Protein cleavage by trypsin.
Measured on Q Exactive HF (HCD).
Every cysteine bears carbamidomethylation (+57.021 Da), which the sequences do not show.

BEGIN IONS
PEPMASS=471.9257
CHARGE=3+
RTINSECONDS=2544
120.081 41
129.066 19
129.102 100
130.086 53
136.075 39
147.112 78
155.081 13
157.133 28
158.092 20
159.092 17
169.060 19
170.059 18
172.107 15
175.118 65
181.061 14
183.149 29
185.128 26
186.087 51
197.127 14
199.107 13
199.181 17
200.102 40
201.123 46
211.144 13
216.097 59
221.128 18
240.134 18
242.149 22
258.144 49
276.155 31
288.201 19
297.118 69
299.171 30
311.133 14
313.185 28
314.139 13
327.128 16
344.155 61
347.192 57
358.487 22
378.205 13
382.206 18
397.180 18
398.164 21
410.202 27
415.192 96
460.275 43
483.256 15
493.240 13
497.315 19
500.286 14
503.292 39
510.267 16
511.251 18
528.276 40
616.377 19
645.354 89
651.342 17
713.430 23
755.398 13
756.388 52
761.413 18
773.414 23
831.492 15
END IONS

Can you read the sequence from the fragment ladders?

The precursor sits at m/z 471.9257 with charge 3+, so the neutral mass is 1412.755 Da.

Stepping through the y ions from the C-terminus, beginning from water plus a proton (19.018):
y1 147.112: +128.094 = K
y2 276.155: +129.043 = E
y3 347.192: +71.037 = A
y4 460.275: +113.083 = L/I
y6 645.354: +185.079 = possibly A + N, or G + Q (order not shown)
y7 773.414: +128.060 = Q
Remaining mass between the last y ion and MH+: 640.35 = a stretch that the mass alone does not identify

b ladder from the N-terminus, baseline proton = 1.007:
b2 216.097: +215.090 = possibly N + T, or Q + S (order not shown)
b3 344.155: +128.058 = Q
b4 415.192: +71.037 = A
b5 528.276: +113.084 = L/I

Across the two ladders, b 528.276 to the complement of y 773.414: 113.08 = L/I

That gives [215.090]QALLQ[185.079]LAEK; these steps do not settle the rest. Any L could be I.

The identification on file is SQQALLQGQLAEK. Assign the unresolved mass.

215.090 Da is SQ, whose residues add up to 215.091.
185.079 Da is GQ, whose residues add up to 185.080.
The peptide's calculated mass is 1412.762 Da.

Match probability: 99%
Ion assignments: y1-H2O 129.102, y1-NH3 130.086, y1 147.112, AL-CO internal 157.133, QG-CO internal 158.092, QA-CO internal 172.107, AL internal 185.128, QG internal 186.087, QA internal 200.102, b2 216.097, LQ internal 242.149, y2-H2O 258.144, y2 276.155, LQG internal 299.171, QAL internal 313.185, b3-NH3 327.128, b3 344.155, y3 347.192, y7-H2O++ 378.205, b4-H2O 397.180, b4-NH3 398.164, b4 415.192, y4 460.275, b5-H2O 510.267, b5-NH3 511.251, b5 528.276, y6 645.354, y7-H2O 755.398, y7-NH3 756.388, y7 773.414